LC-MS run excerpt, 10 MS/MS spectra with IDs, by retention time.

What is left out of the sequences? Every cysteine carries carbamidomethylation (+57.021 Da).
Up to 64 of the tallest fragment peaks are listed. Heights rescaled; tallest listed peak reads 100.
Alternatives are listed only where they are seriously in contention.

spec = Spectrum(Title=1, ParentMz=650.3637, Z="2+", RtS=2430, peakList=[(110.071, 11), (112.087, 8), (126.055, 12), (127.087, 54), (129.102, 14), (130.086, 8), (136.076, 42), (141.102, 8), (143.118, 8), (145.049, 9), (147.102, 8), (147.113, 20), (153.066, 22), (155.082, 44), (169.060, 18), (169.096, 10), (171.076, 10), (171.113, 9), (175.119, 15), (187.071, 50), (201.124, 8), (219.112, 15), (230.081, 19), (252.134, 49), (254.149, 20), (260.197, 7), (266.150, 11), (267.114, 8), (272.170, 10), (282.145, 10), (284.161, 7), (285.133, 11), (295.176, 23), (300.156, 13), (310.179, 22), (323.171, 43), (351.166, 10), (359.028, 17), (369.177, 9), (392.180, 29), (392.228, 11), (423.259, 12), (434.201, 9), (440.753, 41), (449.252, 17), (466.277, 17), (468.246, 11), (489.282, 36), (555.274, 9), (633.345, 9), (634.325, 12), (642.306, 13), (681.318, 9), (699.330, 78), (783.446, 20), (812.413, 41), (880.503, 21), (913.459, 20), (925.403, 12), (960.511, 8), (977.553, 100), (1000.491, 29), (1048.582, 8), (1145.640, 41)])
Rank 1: GPPAPPPAVAAAQR, 90%
Explained intensity: 40% | Backbone bonds with an ion: 6 of 13 | Measured neutral mass: 1298.713 Da
Matched peaks: y1 (175.119), y8 (783.446), y8 2+ (392.228), y9 (880.503), y9 2+ (440.753), y10 (977.553), y10 2+ (489.282), y11 (1048.582), y12 (1145.640), b2 (155.082), b3 (252.134), b4 (323.171), a2 (127.087), a4 (295.176), internal PPA (266.150), imm. R-NH3 (112.087)
Likely interfering peptide: EGLSTLGSSGTYK (2+, m/z 650.33): y1 (147.113), b2 (187.071), b3 (300.156), y2 (310.179), y4 (468.246), y5 (555.274), y6 (642.306), y7 (699.330), y8 (812.413), y9 (913.459), y10 (1000.491)

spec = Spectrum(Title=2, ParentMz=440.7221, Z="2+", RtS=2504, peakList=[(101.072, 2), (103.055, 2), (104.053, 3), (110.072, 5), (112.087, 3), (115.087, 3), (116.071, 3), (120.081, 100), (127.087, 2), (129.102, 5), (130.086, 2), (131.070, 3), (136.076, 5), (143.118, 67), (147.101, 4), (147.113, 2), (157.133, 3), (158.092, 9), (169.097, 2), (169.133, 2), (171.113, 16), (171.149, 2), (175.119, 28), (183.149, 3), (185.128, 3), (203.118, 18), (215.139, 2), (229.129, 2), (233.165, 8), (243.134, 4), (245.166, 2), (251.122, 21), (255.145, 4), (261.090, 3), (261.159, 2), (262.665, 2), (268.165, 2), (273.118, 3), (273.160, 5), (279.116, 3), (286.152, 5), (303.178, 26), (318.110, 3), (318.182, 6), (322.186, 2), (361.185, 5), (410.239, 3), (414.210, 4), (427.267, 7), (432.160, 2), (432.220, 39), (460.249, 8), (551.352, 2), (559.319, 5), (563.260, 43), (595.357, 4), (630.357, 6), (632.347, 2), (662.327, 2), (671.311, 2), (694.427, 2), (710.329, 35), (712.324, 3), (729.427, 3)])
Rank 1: GLFMEGAR, 99%
Explained intensity: 74% | Backbone bonds with an ion: 5 of 7 | Protein: Uncharacterized protein (CHLRE_09g392282v5, A0A2K3DE97) | Position in protein: 4058-4065 | Measured neutral mass: 879.430 Da
Matched peaks: y1 (175.119), y3 (303.178), y4 (432.220), y5 (563.260), y6 (710.329), b2 (171.113), b3 (318.182), y1-NH3 (158.092), y2-NH3 (229.129), y3-NH3 (286.152), y4-H2O (414.210), a2 (143.118), internal LF-CO (233.165), internal FM-CO (251.122), internal ME (261.090), internal LF (261.159), internal FM (279.116), internal MEG (318.110), imm. M (104.053), imm. R-NH3 (112.087), imm. F (120.081)

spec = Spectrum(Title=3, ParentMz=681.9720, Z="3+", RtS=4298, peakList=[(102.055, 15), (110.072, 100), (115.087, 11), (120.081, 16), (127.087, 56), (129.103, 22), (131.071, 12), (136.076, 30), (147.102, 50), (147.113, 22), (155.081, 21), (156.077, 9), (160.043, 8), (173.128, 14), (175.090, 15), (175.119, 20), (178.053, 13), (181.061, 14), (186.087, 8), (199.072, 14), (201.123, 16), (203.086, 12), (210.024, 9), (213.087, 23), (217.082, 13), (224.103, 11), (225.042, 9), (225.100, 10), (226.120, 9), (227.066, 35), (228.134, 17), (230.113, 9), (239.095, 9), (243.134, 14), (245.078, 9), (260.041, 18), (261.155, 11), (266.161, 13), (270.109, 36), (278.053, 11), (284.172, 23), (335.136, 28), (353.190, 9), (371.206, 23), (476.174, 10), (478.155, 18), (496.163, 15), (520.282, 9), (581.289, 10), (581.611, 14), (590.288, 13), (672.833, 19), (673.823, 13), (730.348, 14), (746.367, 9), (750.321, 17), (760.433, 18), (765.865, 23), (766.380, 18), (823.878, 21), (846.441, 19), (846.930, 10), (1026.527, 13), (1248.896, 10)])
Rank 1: EDGPDADGNFHEYLLSHK, 99%
Explained intensity: 42% | Backbone bonds with an ion: 10 of 17 | Protein: MIR domain-containing protein (CHLRE_16g665450v5, A0A2K3CTW4) | Position in protein: 105-122 | Measured neutral mass: 2042.894 Da
Matched peaks: y1 (147.113), y2 (284.172), y3 (371.206), y6 (760.433), y8 (1026.527), y11 2+ (672.833), y12 2+ (730.348), y13 2+ (765.865), y15 3+ (581.611), b2 (245.078), y1-H2O (129.103), y2-H2O (266.161), y3-H2O (353.190), b2-H2O (227.066), b5-H2O (496.163), a1 (102.055), a2 (217.082), internal DGP (270.109), imm. H (110.072), imm. F (120.081), imm. Y (136.076)

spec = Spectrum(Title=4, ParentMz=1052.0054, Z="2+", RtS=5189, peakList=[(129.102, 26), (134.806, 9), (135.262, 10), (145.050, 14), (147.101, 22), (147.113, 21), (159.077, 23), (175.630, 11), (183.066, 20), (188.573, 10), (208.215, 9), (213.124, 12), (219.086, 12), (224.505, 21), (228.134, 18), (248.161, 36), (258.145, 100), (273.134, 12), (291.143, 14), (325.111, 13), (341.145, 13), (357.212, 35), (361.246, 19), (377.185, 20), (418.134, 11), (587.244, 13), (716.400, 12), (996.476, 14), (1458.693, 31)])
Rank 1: SAVVQCPEHVFCEQAITK, 90%
Explained intensity: 56% | Backbone bonds with an ion: 8 of 17 | Measured neutral mass: 2101.996 Da
Matched peaks: y1 (147.113), y2 (248.161), y3 (361.246), y8 (996.476), y12 (1458.693), b2 (159.077), b3 (258.145), b4 (357.212), y1-H2O (129.102), internal VQ (228.134)

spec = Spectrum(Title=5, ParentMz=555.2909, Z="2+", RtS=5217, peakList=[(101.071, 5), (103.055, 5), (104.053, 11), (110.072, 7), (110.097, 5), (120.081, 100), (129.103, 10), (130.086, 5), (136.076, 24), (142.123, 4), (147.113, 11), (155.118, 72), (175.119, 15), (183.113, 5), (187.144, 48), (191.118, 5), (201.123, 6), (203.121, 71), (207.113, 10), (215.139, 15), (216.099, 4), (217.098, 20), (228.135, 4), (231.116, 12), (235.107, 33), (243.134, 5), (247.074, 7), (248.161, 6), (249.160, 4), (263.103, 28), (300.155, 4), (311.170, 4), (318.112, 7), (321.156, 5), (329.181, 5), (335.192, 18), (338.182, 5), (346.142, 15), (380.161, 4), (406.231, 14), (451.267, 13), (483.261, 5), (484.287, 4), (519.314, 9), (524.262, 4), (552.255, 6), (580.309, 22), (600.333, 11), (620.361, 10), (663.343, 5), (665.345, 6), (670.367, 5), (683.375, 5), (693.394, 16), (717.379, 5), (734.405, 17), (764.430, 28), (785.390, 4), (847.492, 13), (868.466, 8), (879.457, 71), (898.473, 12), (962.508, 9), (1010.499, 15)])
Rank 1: VMDAIELYR, 90%
Explained intensity: 36% | Backbone bonds with an ion: 8 of 8 | Protein: Intraflagellar transport protein 121 (CHLRE_11g475000v5, A8JFR3) | Position in protein: 919-927 | Measured neutral mass: 1108.567 Da
Matched peaks: y1 (175.119), y2 (338.182), y3 (451.267), y4 (580.309), y5 (693.394), y6 (764.430), y7 (879.457), y8 (1010.499), b2 (231.116), b3 (346.142), y2-NH3 (321.156), a2 (203.121), internal DAI (300.155), internal MDA (318.112), imm. M (104.053), imm. Y (136.076)
Likely interfering peptide: FDLNTLASTK (2+, m/z 555.30): y1 (147.113), y2 (248.161), b2 (263.103), y3 (335.192), y4 (406.231), y5 (519.314), y6 (620.361), y7 (734.405), y8 (847.492)

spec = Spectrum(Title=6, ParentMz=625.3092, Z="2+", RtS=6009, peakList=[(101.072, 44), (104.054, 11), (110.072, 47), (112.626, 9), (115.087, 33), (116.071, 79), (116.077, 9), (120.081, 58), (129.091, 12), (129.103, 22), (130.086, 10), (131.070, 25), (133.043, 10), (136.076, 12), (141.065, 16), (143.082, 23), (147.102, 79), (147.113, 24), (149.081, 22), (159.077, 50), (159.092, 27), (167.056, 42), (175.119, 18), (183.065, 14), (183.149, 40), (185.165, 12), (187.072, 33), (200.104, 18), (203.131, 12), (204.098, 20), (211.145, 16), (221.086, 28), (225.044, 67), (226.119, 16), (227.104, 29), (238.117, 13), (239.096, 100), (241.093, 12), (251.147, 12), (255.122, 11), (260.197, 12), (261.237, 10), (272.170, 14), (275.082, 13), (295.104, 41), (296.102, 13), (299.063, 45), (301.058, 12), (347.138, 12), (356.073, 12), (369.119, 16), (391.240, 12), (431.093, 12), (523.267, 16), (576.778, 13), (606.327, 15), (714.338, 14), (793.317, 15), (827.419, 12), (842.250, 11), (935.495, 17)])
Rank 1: DAQTDITNMLK, 90%
Explained intensity: 18% | Backbone bonds with an ion: 6 of 10 | Protein: NB-ARC domain-containing protein (CHLRE_17g706250v5, A0A2K3CPB8) | Position in protein: 1040-1050 | Measured neutral mass: 1248.604 Da
Matched peaks: y1 (147.113), y2 (260.197), y3 (391.240), y5 (606.327), y8 (935.495), b2 (187.072), y1-H2O (129.103), y1-NH3 (130.086), y9-H2O 2+ (523.267), a2 (159.077), imm. Q (101.072), imm. M (104.054)

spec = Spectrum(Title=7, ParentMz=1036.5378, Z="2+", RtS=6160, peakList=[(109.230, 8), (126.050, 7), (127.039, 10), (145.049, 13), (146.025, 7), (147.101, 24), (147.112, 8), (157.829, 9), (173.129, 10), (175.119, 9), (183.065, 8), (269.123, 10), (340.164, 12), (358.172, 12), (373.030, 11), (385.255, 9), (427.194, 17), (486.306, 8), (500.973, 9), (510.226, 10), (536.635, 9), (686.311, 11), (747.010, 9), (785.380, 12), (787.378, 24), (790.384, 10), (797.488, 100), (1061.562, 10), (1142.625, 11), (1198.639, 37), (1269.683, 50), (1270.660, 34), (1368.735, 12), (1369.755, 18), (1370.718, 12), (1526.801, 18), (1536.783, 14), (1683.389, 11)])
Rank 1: GGTAASTSAVAGGATDPLTTPLR, 90%
Explained intensity: 52% | Backbone bonds with an ion: 9 of 22 | Protein: IQCH-like ATP-grasp domain-containing protein (CHLRE_10g440950v5, A0A2K3DAH7) | Position in protein: 709-731 | Measured neutral mass: 2071.061 Da
Matched peaks: y1 (175.119), y3 (385.255), y4 (486.306), y7 (797.488), y12 (1198.639), y13 (1269.683), y14 (1368.735), y16 (1526.801), b5 (358.172), b4-H2O (269.123), b5-H2O (340.164), b6-H2O (427.194), b9-H2O (686.311), b10-H2O (785.380)

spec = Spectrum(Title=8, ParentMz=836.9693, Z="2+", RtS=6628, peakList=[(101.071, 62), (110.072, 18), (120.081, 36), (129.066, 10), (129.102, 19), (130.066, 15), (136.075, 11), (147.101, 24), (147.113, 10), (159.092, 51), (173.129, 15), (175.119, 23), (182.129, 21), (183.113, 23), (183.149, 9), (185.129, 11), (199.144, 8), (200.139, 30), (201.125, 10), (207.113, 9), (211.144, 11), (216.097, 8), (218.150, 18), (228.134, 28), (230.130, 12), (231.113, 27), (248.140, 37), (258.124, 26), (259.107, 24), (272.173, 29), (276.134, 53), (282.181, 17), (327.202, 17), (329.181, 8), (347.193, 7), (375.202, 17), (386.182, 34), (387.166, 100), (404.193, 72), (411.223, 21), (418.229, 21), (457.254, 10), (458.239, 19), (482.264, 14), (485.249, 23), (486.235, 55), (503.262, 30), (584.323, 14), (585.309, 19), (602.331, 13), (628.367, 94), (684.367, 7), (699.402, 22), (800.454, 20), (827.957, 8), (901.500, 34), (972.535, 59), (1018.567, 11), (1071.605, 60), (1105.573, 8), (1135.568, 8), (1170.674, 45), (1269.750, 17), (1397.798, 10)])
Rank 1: QFQVVVATTAPLAEAK, 99%
Explained intensity: 78% | Backbone bonds with an ion: 13 of 15 | Protein: E1 ubiquitin-activating enzyme (CHLRE_09g386400v5, A8J1C1) | Position in protein: 144-159 | Measured neutral mass: 1671.924 Da
Matched peaks: y1 (147.113), y2 (218.150), y3 (347.193), y4 (418.229), y6 (628.367), y7 (699.402), y8 (800.454), y9 (901.500), y10 (972.535), y11 (1071.605), y12 (1170.674), y13 (1269.750), y14 (1397.798), b2 (276.134), b3 (404.193), b4 (503.262), b5 (602.331), y1-H2O (129.102), y2-H2O (200.139), y2-NH3 (201.125), y3-H2O (329.181), b2-H2O (258.124), b2-NH3 (259.107), b3-H2O (386.182), b3-NH3 (387.166), b4-H2O (485.249), b4-NH3 (486.235), b5-H2O (584.323), b5-NH3 (585.309), b6-NH3 (684.367), a1 (101.071), a2 (248.140), p-H2O 2+ (827.957), internal PL-CO (183.149), internal LA (185.129), internal VV (199.144), internal PL (211.144), internal QV (228.134), internal APL (282.181), internal QVV (327.202), internal FQV (375.202), internal PLAE (411.223), internal PLAEA (482.264), imm. F (120.081)

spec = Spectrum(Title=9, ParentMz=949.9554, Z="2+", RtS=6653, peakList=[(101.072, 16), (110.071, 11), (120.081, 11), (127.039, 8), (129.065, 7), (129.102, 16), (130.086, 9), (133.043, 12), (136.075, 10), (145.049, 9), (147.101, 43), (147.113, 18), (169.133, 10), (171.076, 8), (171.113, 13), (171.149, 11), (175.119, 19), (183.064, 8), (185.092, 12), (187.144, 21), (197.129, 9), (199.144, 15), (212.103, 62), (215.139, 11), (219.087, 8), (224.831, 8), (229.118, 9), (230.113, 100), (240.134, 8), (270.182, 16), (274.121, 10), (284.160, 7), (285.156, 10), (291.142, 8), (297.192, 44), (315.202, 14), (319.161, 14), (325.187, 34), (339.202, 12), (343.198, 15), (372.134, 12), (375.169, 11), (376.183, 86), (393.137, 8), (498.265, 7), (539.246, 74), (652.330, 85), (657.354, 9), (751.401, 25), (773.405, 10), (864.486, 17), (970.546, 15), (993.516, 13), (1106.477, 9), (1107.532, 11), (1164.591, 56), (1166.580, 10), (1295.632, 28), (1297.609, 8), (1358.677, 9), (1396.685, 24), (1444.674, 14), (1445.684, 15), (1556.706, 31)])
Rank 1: GATICTMGNELVLYGGDK, 99%
Explained intensity: 65% | Backbone bonds with an ion: 14 of 17 | Measured neutral mass: 1897.896 Da
Matched peaks: y1 (147.113), y3 (319.161), y4 (376.183), y5 (539.246), y6 (652.330), y7 (751.401), y8 (864.486), y9 (993.516), y11 (1164.591), y12 (1295.632), y13 (1396.685), y14 (1556.706), b2 (129.065), b3 (230.113), b4 (343.198), y1-H2O (129.102), y1-NH3 (130.086), b3-H2O (212.103), b4-H2O (325.187), a2 (101.072), a4 (315.202), internal TI-CO (187.144), internal TI-H2O (197.129), internal TI (215.139), internal IC (274.121), internal TIC (375.169), imm. C(cam) (133.043), imm. Y (136.075)

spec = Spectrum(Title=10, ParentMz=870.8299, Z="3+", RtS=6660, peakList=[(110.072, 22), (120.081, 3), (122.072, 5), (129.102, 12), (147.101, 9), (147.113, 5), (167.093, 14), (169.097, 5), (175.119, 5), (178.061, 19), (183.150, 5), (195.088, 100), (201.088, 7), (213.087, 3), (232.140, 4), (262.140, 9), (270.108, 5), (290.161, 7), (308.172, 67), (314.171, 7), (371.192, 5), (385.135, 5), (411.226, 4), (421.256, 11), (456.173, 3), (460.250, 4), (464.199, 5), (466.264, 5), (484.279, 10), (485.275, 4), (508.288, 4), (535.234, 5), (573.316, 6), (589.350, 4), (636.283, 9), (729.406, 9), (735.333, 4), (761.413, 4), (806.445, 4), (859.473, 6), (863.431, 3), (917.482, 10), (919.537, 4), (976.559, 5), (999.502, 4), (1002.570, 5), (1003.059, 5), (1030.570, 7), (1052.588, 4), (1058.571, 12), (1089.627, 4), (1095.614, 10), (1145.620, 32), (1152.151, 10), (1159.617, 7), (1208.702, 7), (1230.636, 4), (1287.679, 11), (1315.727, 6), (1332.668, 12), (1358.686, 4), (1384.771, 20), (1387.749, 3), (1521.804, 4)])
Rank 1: GHLLSVANLALHPTKPILVTASDDK, 99%
Explained intensity: 56% | Backbone bonds with an ion: 14 of 24 | Measured neutral mass: 2609.468 Da
Matched peaks: y1 (147.113), y2 (262.140), y4 (464.199), y5 (535.234), y6 (636.283), y10 (1058.571), y13 (1384.771), y14 2+ (761.413), y19 2+ (1002.570), y21 2+ (1095.614), y22 2+ (1152.151), y23 2+ (1208.702), b2 (195.088), b3 (308.172), b4 (421.256), b5 (508.288), b10 (976.559), y1-H2O (129.102), b3-H2O (290.161), b6-H2O (589.350), a2 (167.093), imm. H (110.072)

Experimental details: This sample is of Chlamydomonas reinhardtii origin. Conditions of this sample: strain: 21gr (CC-1690, mt+); genotype: wild type; material: cilia. The proteins underwent trypsin digestion. Spectra were acquired by HCD fragmentation; the instrument was Q Exactive HF.